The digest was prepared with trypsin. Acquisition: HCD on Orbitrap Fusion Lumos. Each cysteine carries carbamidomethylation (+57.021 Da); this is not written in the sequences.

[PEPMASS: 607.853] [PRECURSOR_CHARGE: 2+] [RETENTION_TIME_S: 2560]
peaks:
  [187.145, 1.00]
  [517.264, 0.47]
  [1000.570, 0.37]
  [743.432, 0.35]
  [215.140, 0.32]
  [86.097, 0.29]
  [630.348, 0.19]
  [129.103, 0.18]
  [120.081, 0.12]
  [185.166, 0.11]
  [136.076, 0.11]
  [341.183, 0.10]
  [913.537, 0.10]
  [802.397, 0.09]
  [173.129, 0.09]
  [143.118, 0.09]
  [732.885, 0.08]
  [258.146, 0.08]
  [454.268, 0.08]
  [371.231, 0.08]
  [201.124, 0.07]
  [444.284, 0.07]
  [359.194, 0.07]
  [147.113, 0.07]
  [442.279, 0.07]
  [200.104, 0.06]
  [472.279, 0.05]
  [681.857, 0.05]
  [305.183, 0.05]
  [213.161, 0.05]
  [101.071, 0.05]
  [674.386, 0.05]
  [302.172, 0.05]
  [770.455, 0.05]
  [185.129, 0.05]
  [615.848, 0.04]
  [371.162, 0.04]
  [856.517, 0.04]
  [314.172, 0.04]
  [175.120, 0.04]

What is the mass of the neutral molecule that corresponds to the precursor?
The m/z less the proton mass (1.00728), all multiplied by 2, is 1213.691 Da.

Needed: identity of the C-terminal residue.
Lysine, symbol K.

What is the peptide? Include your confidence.
#1 TLSGIIIPDSAK, probability 99%

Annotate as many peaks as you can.
187.145 = a2 | 517.264 = y5 | 1000.570 = y10 | 743.432 = y7 | 215.140 = b2 | 86.097 = imm L/I | 630.348 = y6 | 129.103 = y1-H2O | 341.183 = b4-H2O | 913.537 = y9 | 258.146 = int(LSG) | 454.268 = b5-H2O | 371.231 = int(LSGI) | 201.124 = y2-NH3 | 444.284 = a5 | 359.194 = b4 | 147.113 = y1 | 472.279 = b5 | 305.183 = y3 | 302.172 = b3 | 856.517 = y8